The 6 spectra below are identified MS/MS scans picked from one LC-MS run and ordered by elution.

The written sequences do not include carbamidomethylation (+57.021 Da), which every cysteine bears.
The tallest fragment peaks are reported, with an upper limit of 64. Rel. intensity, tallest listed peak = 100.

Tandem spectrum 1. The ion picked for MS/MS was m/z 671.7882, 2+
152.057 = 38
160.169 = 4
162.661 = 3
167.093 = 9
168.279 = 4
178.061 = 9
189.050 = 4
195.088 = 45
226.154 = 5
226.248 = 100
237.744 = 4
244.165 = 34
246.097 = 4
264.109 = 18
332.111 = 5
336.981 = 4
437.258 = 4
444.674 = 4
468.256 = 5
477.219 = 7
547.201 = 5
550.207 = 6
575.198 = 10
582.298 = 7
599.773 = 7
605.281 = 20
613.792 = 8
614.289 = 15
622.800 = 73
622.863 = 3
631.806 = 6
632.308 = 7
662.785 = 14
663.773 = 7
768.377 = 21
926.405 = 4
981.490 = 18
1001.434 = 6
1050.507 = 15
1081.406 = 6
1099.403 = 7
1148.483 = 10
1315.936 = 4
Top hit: GHS[Phospho]NVWNSHPK [very strong]
Elemental formula: C55H80N19O19P | Calculated monoisotopic mass: 1341.5615 Da | Error: +0.2 ppm
Fragment annotation:
152.057 = 38 (unassigned)
160.169 = 4 (unassigned)
162.661 = 3 (unassigned)
167.093 = 9 (a2)
168.279 = 4 (unassigned)
178.061 = 9 (unassigned)
189.050 = 4 (unassigned)
195.088 = 45 (b2)
226.154 = 5 (y2-H2O)
226.248 = 100 (unassigned)
237.744 = 4 (unassigned)
244.165 = 34 (y2)
246.097 = 4 (unassigned)
264.109 = 18 (b3-H3PO4)
332.111 = 5 (unassigned)
336.981 = 4 (unassigned)
437.258 = 4 (unassigned)
444.674 = 4 (unassigned)
468.256 = 5 (y4)
477.219 = 7 (b5-H3PO4)
547.201 = 5 (a5)
550.207 = 6 (b9++)
575.198 = 10 (b5)
582.298 = 7 (y5)
599.773 = 7 (unassigned)
605.281 = 20 (unassigned)
613.792 = 8 (unassigned)
614.289 = 15 (unassigned)
622.800 = 73 (precursor-H3PO4++)
622.863 = 3 (unassigned)
631.806 = 6 (unassigned)
632.308 = 7 (unassigned)
662.785 = 14 (precursor-H2O++)
663.773 = 7 (unassigned)
768.377 = 21 (y6)
926.405 = 4 (unassigned)
981.490 = 18 (y8)
1001.434 = 6 (b9-H3PO4)
1050.507 = 15 (y9-H3PO4)
1081.406 = 6 (b9-H2O)
1099.403 = 7 (b9)
1148.483 = 10 (y9)
1315.936 = 4 (unassigned)

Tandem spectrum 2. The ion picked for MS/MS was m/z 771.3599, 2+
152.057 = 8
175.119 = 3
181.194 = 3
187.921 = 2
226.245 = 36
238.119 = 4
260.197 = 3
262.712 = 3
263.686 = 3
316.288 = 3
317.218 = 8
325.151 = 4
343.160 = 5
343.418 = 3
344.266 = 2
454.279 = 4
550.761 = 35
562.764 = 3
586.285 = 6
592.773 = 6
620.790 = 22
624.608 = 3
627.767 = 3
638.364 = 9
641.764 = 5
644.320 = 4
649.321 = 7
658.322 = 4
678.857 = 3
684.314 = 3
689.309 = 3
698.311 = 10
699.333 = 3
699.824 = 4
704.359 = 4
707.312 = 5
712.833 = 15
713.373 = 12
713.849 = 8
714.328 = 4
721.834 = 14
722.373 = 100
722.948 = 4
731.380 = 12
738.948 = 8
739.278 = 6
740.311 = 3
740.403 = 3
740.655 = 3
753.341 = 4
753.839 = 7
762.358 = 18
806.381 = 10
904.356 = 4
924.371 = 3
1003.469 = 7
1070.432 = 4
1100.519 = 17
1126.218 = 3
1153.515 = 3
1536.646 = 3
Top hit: SGTTAYRS[Phospho]PSHGLK [strong]
Elemental formula: C62H101N20O24P | Calculated monoisotopic mass: 1540.7035 Da | Error: +1.1 ppm
Fragment annotation:
152.057 = 8 (unassigned)
175.119 = 3 (unassigned)
181.194 = 3 (unassigned)
187.921 = 2 (unassigned)
226.245 = 36 (unassigned)
238.119 = 4 (unassigned)
260.197 = 3 (y2)
262.712 = 3 (unassigned)
263.686 = 3 (unassigned)
316.288 = 3 (unassigned)
317.218 = 8 (y3)
325.151 = 4 (unassigned)
343.160 = 5 (unassigned)
343.418 = 3 (unassigned)
344.266 = 2 (unassigned)
454.279 = 4 (y4)
550.761 = 35 (unassigned)
562.764 = 3 (y9++)
586.285 = 6 (unassigned)
592.773 = 6 (b12-H3PO4++)
620.790 = 22 (unassigned)
624.608 = 3 (unassigned)
627.767 = 3 (unassigned)
638.364 = 9 (y6)
641.764 = 5 (b12++)
644.320 = 4 (unassigned)
649.321 = 7 (b13-H3PO4++)
658.322 = 4 (unassigned)
678.857 = 3 (y13-H3PO4++)
684.314 = 3 (unassigned)
689.309 = 3 (b13-H2O++)
698.311 = 10 (b13++)
699.333 = 3 (y12++)
699.824 = 4 (unassigned)
704.359 = 4 (unassigned)
707.312 = 5 (unassigned)
712.833 = 15 (unassigned)
713.373 = 12 (unassigned)
713.849 = 8 (unassigned)
714.328 = 4 (unassigned)
721.834 = 14 (unassigned)
722.373 = 100 (precursor-H3PO4++)
722.948 = 4 (unassigned)
731.380 = 12 (unassigned)
738.948 = 8 (unassigned)
739.278 = 6 (unassigned)
740.311 = 3 (unassigned)
740.403 = 3 (unassigned)
740.655 = 3 (unassigned)
753.341 = 4 (unassigned)
753.839 = 7 (unassigned)
762.358 = 18 (precursor-H2O++)
806.381 = 10 (b8-H3PO4)
904.356 = 4 (b8)
924.371 = 3 (unassigned)
1003.469 = 7 (unassigned)
1070.432 = 4 (b10-H2O)
1100.519 = 17 (unassigned)
1126.218 = 3 (unassigned)
1153.515 = 3 (unassigned)
1536.646 = 3 (unassigned)

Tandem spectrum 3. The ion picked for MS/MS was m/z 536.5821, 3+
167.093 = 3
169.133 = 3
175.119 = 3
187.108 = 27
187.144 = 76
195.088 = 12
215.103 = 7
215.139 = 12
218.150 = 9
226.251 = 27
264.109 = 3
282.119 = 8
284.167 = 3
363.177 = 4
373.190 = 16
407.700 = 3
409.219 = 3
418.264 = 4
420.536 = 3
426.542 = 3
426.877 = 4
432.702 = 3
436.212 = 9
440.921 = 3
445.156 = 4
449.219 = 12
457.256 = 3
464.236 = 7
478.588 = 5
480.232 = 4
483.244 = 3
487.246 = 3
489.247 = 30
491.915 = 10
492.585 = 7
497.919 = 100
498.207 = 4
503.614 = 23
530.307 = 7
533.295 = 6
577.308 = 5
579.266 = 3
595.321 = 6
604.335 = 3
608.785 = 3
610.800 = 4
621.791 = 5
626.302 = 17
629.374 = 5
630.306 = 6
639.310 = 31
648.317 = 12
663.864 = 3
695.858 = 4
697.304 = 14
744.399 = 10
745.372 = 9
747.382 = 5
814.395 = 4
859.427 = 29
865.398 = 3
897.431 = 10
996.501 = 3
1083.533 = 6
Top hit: TIGHSVTS[Phospho]PDDTVAK [strong]
Elemental formula: C64H107N18O28P | Calculated monoisotopic mass: 1606.7240 Da | Error: +0.3 ppm
Fragment annotation:
167.093 = 3 (unassigned)
169.133 = 3 (unassigned)
175.119 = 3 (unassigned)
187.108 = 27 (unassigned)
187.144 = 76 (a2)
195.088 = 12 (unassigned)
215.103 = 7 (unassigned)
215.139 = 12 (b2)
218.150 = 9 (y2)
226.251 = 27 (unassigned)
264.109 = 3 (GHS-H2O internal)
282.119 = 8 (GHS internal)
284.167 = 3 (unassigned)
363.177 = 4 (unassigned)
373.190 = 16 (y7++)
407.700 = 3 (y8-H3PO4++)
409.219 = 3 (b4)
418.264 = 4 (y4)
420.536 = 3 (unassigned)
426.542 = 3 (unassigned)
426.877 = 4 (unassigned)
432.702 = 3 (unassigned)
436.212 = 9 (unassigned)
440.921 = 3 (unassigned)
445.156 = 4 (unassigned)
449.219 = 12 (unassigned)
457.256 = 3 (unassigned)
464.236 = 7 (unassigned)
478.588 = 5 (unassigned)
480.232 = 4 (unassigned)
483.244 = 3 (unassigned)
487.246 = 3 (unassigned)
489.247 = 30 (unassigned)
491.915 = 10 (unassigned)
492.585 = 7 (unassigned)
497.919 = 100 (unassigned)
498.207 = 4 (y9-H2O++)
503.614 = 23 (unassigned)
530.307 = 7 (unassigned)
533.295 = 6 (y5)
577.308 = 5 (b6-H2O)
579.266 = 3 (unassigned)
595.321 = 6 (b6)
604.335 = 3 (unassigned)
608.785 = 3 (unassigned)
610.800 = 4 (unassigned)
621.791 = 5 (unassigned)
626.302 = 17 (unassigned)
629.374 = 5 (unassigned)
630.306 = 6 (y6-H2O)
639.310 = 31 (unassigned)
648.317 = 12 (y6)
663.864 = 3 (unassigned)
695.858 = 4 (unassigned)
697.304 = 14 (y13++)
744.399 = 10 (unassigned)
745.372 = 9 (y7)
747.382 = 5 (unassigned)
814.395 = 4 (y8-H3PO4)
859.427 = 29 (unassigned)
865.398 = 3 (unassigned)
897.431 = 10 (unassigned)
996.501 = 3 (unassigned)
1083.533 = 6 (unassigned)

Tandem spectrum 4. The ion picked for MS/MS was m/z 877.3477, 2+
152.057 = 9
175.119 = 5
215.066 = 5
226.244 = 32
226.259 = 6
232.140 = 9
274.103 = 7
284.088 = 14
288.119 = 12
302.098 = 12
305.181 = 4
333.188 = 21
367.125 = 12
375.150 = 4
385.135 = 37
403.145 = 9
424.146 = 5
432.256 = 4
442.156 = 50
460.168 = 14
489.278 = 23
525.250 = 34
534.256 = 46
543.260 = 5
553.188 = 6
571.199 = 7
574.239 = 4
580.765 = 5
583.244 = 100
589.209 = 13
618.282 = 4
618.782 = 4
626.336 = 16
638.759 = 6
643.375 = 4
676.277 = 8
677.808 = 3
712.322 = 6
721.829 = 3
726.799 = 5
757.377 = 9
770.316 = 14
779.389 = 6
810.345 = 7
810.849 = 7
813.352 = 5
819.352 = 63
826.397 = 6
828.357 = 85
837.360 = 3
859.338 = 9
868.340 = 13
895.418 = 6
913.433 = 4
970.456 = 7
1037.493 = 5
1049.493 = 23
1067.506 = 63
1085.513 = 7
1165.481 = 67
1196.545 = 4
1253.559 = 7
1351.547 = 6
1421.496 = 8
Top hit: [Acetyl]-GDSTGEPGSS[Phospho]MHGVTGR [strong]; or [Acetyl]-GDSTGEPGS[Phospho]SMHGVTGR [very weak]
Elemental formula: C65H105N22O31PS | Calculated monoisotopic mass: 1752.6774 Da | Error: +1.9 ppm
Fragment annotation (top candidate):
152.057 = 9 (unassigned)
175.119 = 5 (y1)
215.066 = 5 (b2)
226.244 = 32 (unassigned)
226.259 = 6 (unassigned)
232.140 = 9 (y2)
274.103 = 7 (a3)
284.088 = 14 (b3-H2O)
288.119 = 12 (TGE internal)
302.098 = 12 (b3)
305.181 = 4 (unassigned)
333.188 = 21 (y3)
367.125 = 12 (unassigned)
375.150 = 4 (a4)
385.135 = 37 (b4-H2O)
403.145 = 9 (b4)
424.146 = 5 (unassigned)
432.256 = 4 (y4)
442.156 = 50 (b5-H2O)
460.168 = 14 (b5)
489.278 = 23 (y5)
525.250 = 34 (unassigned)
534.256 = 46 (y11-H3PO4++)
543.260 = 5 (unassigned)
553.188 = 6 (unassigned)
571.199 = 7 (b6-H2O)
574.239 = 4 (y11-H2O++)
580.765 = 5 (unassigned)
583.244 = 100 (y11++)
589.209 = 13 (b6)
618.282 = 4 (unassigned)
618.782 = 4 (unassigned)
626.336 = 16 (y6)
638.759 = 6 (y12-H2O++)
643.375 = 4 (unassigned)
676.277 = 8 (y13++)
677.808 = 3 (y14-H3PO4++)
712.322 = 6 (unassigned)
721.829 = 3 (unassigned)
726.799 = 5 (y14++)
757.377 = 9 (y7)
770.316 = 14 (y15++)
779.389 = 6 (unassigned)
810.345 = 7 (unassigned)
810.849 = 7 (unassigned)
813.352 = 5 (unassigned)
819.352 = 63 (unassigned)
826.397 = 6 (y8-H3PO4)
828.357 = 85 (precursor-H3PO4++)
837.360 = 3 (unassigned)
859.338 = 9 (unassigned)
868.340 = 13 (precursor-H2O++)
895.418 = 6 (unassigned)
913.433 = 4 (y9-H3PO4)
970.456 = 7 (y10-H3PO4)
1037.493 = 5 (unassigned)
1049.493 = 23 (unassigned)
1067.506 = 63 (y11-H3PO4)
1085.513 = 7 (unassigned)
1165.481 = 67 (y11)
1196.545 = 4 (y12-H3PO4)
1253.559 = 7 (y13-H3PO4)
1351.547 = 6 (y13)
1421.496 = 8 (b14)

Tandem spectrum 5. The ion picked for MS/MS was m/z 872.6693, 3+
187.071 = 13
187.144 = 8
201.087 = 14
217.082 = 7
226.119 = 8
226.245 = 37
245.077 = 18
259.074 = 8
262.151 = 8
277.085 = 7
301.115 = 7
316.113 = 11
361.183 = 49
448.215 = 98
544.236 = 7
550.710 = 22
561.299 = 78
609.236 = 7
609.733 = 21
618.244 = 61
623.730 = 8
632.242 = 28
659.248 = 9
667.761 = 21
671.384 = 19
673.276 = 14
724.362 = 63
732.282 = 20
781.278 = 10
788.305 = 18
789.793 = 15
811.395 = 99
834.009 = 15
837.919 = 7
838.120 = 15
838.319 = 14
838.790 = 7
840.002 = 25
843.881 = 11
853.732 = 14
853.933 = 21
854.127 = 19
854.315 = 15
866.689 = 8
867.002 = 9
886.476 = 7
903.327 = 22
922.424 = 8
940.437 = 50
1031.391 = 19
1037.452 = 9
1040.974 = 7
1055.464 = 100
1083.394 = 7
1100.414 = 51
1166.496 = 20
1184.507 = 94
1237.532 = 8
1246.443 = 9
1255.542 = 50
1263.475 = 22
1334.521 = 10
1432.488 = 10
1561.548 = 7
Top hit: DANKDEDDQS[Phospho]YAEDESYLSGER [very strong]
Elemental formula: C102H151N28O51P | Calculated monoisotopic mass: 2614.9821 Da | Error: +1.5 ppm
Fragment annotation:
187.071 = 13 (b2)
187.144 = 8 (unassigned)
201.087 = 14 (AE internal)
217.082 = 7 (ES internal)
226.119 = 8 (unassigned)
226.245 = 37 (unassigned)
245.077 = 18 (DE internal)
259.074 = 8 (unassigned)
262.151 = 8 (unassigned)
277.085 = 7 (unassigned)
301.115 = 7 (b3)
316.113 = 11 (AED internal)
361.183 = 49 (y3)
448.215 = 98 (y4)
544.236 = 7 (b5)
550.710 = 22 (b10-H3PO4++)
561.299 = 78 (y5)
609.236 = 7 (unassigned)
609.733 = 21 (unassigned)
618.244 = 61 (unassigned)
623.730 = 8 (unassigned)
632.242 = 28 (b11-H3PO4++)
659.248 = 9 (unassigned)
667.761 = 21 (b12-H3PO4++)
671.384 = 19 (unassigned)
673.276 = 14 (b6)
724.362 = 63 (y6)
732.282 = 20 (b13-H3PO4++)
781.278 = 10 (unassigned)
788.305 = 18 (b7)
789.793 = 15 (b14-H3PO4++)
811.395 = 99 (y7)
834.009 = 15 (unassigned)
837.919 = 7 (unassigned)
838.120 = 15 (unassigned)
838.319 = 14 (unassigned)
838.790 = 7 (b14++)
840.002 = 25 (precursor-H3PO4+++)
843.881 = 11 (unassigned)
853.732 = 14 (unassigned)
853.933 = 21 (unassigned)
854.127 = 19 (unassigned)
854.315 = 15 (b15-H3PO4++)
866.689 = 8 (unassigned)
867.002 = 9 (unassigned)
886.476 = 7 (unassigned)
903.327 = 22 (b8)
922.424 = 8 (y8-H2O)
940.437 = 50 (y8)
1031.391 = 19 (b9)
1037.452 = 9 (y9-H2O)
1040.974 = 7 (unassigned)
1055.464 = 100 (y9)
1083.394 = 7 (unassigned)
1100.414 = 51 (b10-H3PO4)
1166.496 = 20 (y10-H2O)
1184.507 = 94 (y10)
1237.532 = 8 (y11-H2O)
1246.443 = 9 (unassigned)
1255.542 = 50 (y11)
1263.475 = 22 (b11-H3PO4)
1334.521 = 10 (b12-H3PO4)
1432.488 = 10 (b12)
1561.548 = 7 (unassigned)

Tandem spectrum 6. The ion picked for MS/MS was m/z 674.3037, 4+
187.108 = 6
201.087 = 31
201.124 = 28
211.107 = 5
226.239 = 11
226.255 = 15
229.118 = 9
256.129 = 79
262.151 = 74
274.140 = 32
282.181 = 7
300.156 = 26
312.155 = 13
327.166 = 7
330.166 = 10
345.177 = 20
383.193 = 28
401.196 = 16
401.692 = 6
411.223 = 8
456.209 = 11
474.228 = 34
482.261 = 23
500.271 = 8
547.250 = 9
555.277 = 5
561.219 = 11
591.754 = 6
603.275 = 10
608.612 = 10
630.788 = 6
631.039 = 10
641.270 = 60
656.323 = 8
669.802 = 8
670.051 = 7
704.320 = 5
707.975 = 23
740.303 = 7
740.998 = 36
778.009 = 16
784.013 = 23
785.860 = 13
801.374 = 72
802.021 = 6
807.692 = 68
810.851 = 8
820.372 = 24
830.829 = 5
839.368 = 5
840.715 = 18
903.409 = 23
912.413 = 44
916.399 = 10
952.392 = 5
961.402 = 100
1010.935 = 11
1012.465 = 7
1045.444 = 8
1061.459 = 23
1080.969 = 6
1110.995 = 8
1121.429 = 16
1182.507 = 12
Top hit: SSVAEVTVPSS[Phospho]PYKHEDPTEPDSR [very strong]
Elemental formula: C111H173N30O46P | Calculated monoisotopic mass: 2693.1858 Da | Error: -0.0 ppm
Fragment annotation:
187.108 = 6 (SV internal)
201.087 = 31 (AE internal)
201.124 = 28 (VT internal)
211.107 = 5 (EV-H2O internal)
226.239 = 11 (unassigned)
226.255 = 15 (unassigned)
229.118 = 9 (EV internal)
256.129 = 79 (b3-H2O)
262.151 = 74 (y2)
274.140 = 32 (b3)
282.181 = 7 (unassigned)
300.156 = 26 (VAE internal)
312.155 = 13 (EVT-H2O internal)
327.166 = 7 (b4-H2O)
330.166 = 10 (EVT internal)
345.177 = 20 (b4)
383.193 = 28 (unassigned)
401.196 = 16 (unassigned)
401.692 = 6 (unassigned)
411.223 = 8 (unassigned)
456.209 = 11 (b5-H2O)
474.228 = 34 (unassigned)
482.261 = 23 (unassigned)
500.271 = 8 (unassigned)
547.250 = 9 (unassigned)
555.277 = 5 (b6-H2O)
561.219 = 11 (unassigned)
591.754 = 6 (y10++)
603.275 = 10 (y5)
608.612 = 10 (unassigned)
630.788 = 6 (y22++++)
631.039 = 10 (y22++++ isotope)
641.270 = 60 (y16+++)
656.323 = 8 (b7-H2O)
669.802 = 8 (precursor-H2O++++)
670.051 = 7 (precursor-NH3++++)
704.320 = 5 (y6)
707.975 = 23 (y18+++)
740.303 = 7 (PSS[Phospho]PYK internal)
740.998 = 36 (b20+++)
778.009 = 16 (unassigned)
784.013 = 23 (y20+++)
785.860 = 13 (y13++)
801.374 = 72 (y7)
802.021 = 6 (unassigned)
807.692 = 68 (y21+++)
810.851 = 8 (unassigned)
820.372 = 24 (y14-H3PO4++)
830.829 = 5 (unassigned)
839.368 = 5 (unassigned)
840.715 = 18 (unassigned)
903.409 = 23 (unassigned)
912.413 = 44 (y16-H3PO4++)
916.399 = 10 (y8)
952.392 = 5 (y16-H2O++)
961.402 = 100 (y16++)
1010.935 = 11 (y17++)
1012.465 = 7 (y18-H3PO4++)
1045.444 = 8 (y9)
1061.459 = 23 (y18++)
1080.969 = 6 (unassigned)
1110.995 = 8 (b20++)
1121.429 = 16 (unassigned)
1182.507 = 12 (y10)

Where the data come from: Organism of origin: Arabidopsis thaliana. The sample: strain: Col-0; genotype: wild type; material: root; treatment: abscisic acid (ABA); dose: 50 µM; time: 0 min; extract: phosphopeptide enrichment (HAMMOC). Proteins were cut into peptides with trypsin. MS instrument: Q Exactive | fragmentation: HCD.